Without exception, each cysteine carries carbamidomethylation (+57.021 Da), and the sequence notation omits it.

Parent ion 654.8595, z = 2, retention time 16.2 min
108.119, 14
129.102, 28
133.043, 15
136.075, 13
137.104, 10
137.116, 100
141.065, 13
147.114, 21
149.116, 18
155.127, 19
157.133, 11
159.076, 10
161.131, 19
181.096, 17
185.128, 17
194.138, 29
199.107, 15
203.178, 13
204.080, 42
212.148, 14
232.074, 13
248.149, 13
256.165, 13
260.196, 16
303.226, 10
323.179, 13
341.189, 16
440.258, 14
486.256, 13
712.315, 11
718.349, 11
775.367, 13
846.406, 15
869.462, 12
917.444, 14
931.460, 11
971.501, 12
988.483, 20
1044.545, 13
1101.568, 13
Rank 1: K(+8)QQIDTVFGEK(+8) 55%
Precursor neutral mass: 1307.704 Da
Peak annotations: 137.116 [y1-H2O]; 155.127 [y1]; 341.189 [y3]; 323.179 [y3-H2O]; 1044.545 [y9]; 248.149 [b2-NH3]

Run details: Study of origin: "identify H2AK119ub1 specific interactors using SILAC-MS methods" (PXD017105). The sample material stems from Homo sapiens. Sample conditions: strain: HEK293T; material: nuclear extract pull-down; extract: mononucleosome pull-down, in-gel digest; bait: H2AK119ub1 mononucleosome and unmodified H2A mononucleosome mixed. Proteins were cut into peptides with trypsin. Fragmentation was carried out by HCD, with Q Exactive as the instrument.